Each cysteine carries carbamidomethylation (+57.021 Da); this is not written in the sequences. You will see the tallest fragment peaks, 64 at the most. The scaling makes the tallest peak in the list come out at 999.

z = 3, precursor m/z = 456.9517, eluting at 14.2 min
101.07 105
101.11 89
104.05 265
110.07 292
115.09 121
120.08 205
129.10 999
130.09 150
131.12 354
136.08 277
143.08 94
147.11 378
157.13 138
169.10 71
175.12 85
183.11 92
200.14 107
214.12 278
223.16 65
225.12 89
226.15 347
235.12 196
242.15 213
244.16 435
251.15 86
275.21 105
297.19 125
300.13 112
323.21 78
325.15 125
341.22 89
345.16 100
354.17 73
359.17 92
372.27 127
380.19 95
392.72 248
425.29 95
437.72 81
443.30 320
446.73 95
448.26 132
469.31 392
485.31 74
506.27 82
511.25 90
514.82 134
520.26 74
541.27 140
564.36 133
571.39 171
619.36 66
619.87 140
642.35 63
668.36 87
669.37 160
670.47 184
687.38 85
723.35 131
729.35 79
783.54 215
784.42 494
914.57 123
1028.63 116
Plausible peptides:
#1 LQVNMLVKPAKK	near certain
Calculated monoisotopic mass: 1367.8323 Da
Precursor error: +0.7 ppm
Matched intensity: 40%
Cleavages seen: 8 of 11
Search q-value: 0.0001
Precursor neutral mass: 1367.833 Da
Assignments:
101.07 105 imm Q
101.11 89 imm K
104.05 265 imm M
110.07 292 ?
115.09 121 ?
120.08 205 ?
129.10 999 y1-18
130.09 150 y1-17
131.12 354 ?
136.08 277 ?
143.08 94 ?
147.11 378 y1
157.13 138 ?
169.10 71 ?
175.12 85 ?
183.11 92 ?
200.14 107 ?
214.12 278 ?
223.16 65 ?
225.12 89 b2-17
226.15 347 ?
235.12 196 ?
242.15 213 b2
244.16 435 ?
251.15 86 ?
275.21 105 y2
297.19 125 internal KPA
300.13 112 ?
323.21 78 b3-18
325.15 125 ?
341.22 89 b3
345.16 100 internal VNM
354.17 73 ?
359.17 92 internal NML
372.27 127 ?
380.19 95 ?
392.72 248 ?
425.29 95 y4-18
437.72 81 ?
443.30 320 y4
446.73 95 ?
448.26 132 ?
469.31 392 ?
485.31 74 ?
506.27 82 ?
511.25 90 ?
514.82 134 y9^2+
520.26 74 ?
541.27 140 ?
564.36 133 y10^2+
571.39 171 y5
619.36 66 ?
619.87 140 y11-17^2+
642.35 63 ?
668.36 87 ?
669.37 160 ?
670.47 184 ?
687.38 85 ?
723.35 131 ?
729.35 79 ?
783.54 215 y7
784.42 494 ?
914.57 123 y8
1028.63 116 y9

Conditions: Digestion was done with trypsin. MS/MS acquired on Orbitrap Exploris 480.